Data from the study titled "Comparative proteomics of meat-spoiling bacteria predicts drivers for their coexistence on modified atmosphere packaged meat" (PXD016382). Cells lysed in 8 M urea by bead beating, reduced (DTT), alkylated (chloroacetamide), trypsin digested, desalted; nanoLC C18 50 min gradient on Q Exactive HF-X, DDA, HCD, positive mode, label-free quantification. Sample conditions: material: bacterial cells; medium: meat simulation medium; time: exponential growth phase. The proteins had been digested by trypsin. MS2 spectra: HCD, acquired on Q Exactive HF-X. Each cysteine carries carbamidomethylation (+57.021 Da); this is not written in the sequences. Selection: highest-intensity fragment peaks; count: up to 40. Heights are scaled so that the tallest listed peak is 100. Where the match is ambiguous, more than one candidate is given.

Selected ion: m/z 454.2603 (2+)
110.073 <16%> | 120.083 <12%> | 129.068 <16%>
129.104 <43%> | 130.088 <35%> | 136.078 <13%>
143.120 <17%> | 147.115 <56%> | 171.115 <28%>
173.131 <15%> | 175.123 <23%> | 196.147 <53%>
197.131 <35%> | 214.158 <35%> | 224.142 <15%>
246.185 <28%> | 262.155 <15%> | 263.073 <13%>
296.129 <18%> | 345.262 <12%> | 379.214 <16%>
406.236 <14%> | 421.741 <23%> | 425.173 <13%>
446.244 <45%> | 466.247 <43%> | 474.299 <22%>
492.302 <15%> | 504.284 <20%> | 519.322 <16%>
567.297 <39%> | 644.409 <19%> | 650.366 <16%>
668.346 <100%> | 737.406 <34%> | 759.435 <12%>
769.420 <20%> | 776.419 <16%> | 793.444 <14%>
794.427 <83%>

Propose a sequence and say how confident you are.
IGSGTFVAR (confidence 0.98)

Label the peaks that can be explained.
794.427	y8
737.406	y7
171.115	b2
175.123	y1
143.120	a2
650.366	y6
776.419	y8-H2O
492.302	y4
120.083	imm F

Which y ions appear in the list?
y1, y4, y6, y7 and y8.

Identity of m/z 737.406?
m/z 737.406 is identified as y7, representing the last 7 residues (SGTFVAR), charge 1+.

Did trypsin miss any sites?
Count: 0.

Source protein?
GntR family transcriptional regulator (MX635_08015, A0AAW8R972, Carnobacterium divergens), residues 64 to 72 (shared; other genes: 2).